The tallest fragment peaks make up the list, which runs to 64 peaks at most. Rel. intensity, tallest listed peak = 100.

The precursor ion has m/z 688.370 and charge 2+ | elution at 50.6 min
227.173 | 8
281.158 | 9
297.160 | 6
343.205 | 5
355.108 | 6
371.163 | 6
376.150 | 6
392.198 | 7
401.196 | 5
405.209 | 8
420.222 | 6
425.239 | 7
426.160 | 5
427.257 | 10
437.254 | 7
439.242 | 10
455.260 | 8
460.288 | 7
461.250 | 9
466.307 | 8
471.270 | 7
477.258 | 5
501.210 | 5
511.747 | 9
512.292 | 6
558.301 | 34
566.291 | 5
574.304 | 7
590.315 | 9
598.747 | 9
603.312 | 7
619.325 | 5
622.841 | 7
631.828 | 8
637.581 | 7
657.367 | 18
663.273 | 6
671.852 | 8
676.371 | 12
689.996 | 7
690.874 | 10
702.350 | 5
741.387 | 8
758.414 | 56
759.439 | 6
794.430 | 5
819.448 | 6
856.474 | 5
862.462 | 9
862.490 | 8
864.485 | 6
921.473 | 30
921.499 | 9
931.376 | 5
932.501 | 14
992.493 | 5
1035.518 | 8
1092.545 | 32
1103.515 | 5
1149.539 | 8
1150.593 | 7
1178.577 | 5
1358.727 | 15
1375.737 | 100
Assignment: LGIGNYTVSQAPR (prob. 99%)
PTMs: none | Monoisotopic mass: 1374.7256 Da | Share of listed intensity explained: 49% | Backbone bonds with an ion: 10 of 12 | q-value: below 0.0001 | Protein match: Starch-binding associating with outer membrane (SAMN05444388_10451, A0A1M5M536) | Measured neutral mass: 1374.725 Da | Stretches of unproven order: A11-R13
Fragment matches:
- y3, 343.205
- b5-H2O, 437.254
- b5, 455.260
- y8^2, 461.250
- y4, 471.270
- y5, 558.301
- y11^2, 603.312
- y12^2, 631.828
- y6, 657.367
- b7-NH3, 702.350
- y7-NH3, 741.387
- y7, 758.414
- y8, 921.473
- y9, 1035.518
- y10, 1092.545
- prec, 1375.737

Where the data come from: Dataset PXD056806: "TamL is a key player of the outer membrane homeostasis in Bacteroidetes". Derived from Flavobacterium johnsoniae. Recorded for this sample: medium: CYE medium. Proteolytic enzyme: trypsin. Run on timsTOF Pro.